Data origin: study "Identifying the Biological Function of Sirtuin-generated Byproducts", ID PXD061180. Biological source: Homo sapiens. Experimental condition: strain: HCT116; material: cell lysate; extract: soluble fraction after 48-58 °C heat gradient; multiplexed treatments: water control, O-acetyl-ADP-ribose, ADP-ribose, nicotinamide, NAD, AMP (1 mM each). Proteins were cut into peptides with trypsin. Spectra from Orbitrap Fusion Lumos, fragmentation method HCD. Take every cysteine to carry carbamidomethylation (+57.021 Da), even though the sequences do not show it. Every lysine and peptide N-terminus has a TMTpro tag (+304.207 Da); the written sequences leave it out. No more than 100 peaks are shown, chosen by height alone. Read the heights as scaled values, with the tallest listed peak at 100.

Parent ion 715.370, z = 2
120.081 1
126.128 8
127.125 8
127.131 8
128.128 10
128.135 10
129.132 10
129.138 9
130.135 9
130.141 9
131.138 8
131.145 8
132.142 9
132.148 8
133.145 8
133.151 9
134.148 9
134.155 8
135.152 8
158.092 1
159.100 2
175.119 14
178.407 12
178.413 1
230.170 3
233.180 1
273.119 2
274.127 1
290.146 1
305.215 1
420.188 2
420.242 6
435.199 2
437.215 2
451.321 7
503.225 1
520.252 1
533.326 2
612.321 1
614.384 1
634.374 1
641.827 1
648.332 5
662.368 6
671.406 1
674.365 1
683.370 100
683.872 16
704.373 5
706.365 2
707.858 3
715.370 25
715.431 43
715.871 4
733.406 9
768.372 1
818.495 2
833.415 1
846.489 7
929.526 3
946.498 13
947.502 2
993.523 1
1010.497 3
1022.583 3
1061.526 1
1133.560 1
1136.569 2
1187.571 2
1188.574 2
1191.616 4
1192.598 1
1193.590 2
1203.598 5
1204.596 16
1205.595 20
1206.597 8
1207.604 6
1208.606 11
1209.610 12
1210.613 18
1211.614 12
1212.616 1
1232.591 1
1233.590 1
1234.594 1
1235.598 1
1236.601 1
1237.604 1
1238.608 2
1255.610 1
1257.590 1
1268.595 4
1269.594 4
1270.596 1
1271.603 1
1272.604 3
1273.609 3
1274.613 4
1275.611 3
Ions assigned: 175.119 = y1 +R, 290.146 = y2 +D, 437.215 = y3 +F, 768.372 = y6 +ALM[+15.9949], 1010.497 = y8 +LE, 420.242 = b1 +D, 533.326 = b2 +L, 662.368 = b3 +E, 733.406 = b4 +A, 846.489 = b5 +L, 993.523 = b6 +M[+15.9949], 1255.610 = b8 +FD, 158.092 = y1-NH3, 273.119 = y2-NH3, 420.188 = y3-NH3, 520.252 = y4-CH4SO, 704.373 = y6-CH4SO, 833.415 = y7-CH4SO, 946.498 = y8-CH4SO, 929.526 = b6-CH4SO, 1191.616 = b8-CH4SO, 634.374 = a3, 818.495 = a5, 683.370 = precursor-CH4SO(2+), 706.365 = precursor-H2O(2+), 715.370 = precursor(2+), 120.081 = F immonium, 305.215 = cleaved tag, 126.128 = reporter ion, 127.125 = reporter ion, 127.131 = reporter ion, 128.128 = reporter ion, 128.135 = reporter ion, 129.132 = reporter ion, 129.138 = reporter ion, 130.135 = reporter ion, 130.141 = reporter ion, 131.138 = reporter ion, 131.145 = reporter ion, 132.142 = reporter ion, 132.148 = reporter ion, 133.145 = reporter ion, 133.151 = reporter ion, 134.148 = reporter ion, 134.155 = reporter ion, 135.152 = reporter ion, 683.872 = precursor-CH4SO(2+)+i, 715.871 = precursor(2+)+i, 947.502 = y8-CH4SO+i
Best hit: DLEALM[+15.9949]FDR
Assignment confidence: 0.99
Elemental formula: C56[13C]7H101N13[15N]2O20S; Share of listed intensity explained: 62%; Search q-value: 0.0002; Source protein: Phosphoglucomutase-1 (PGM1, P36871); Location: 444-452; Species: Homo sapiens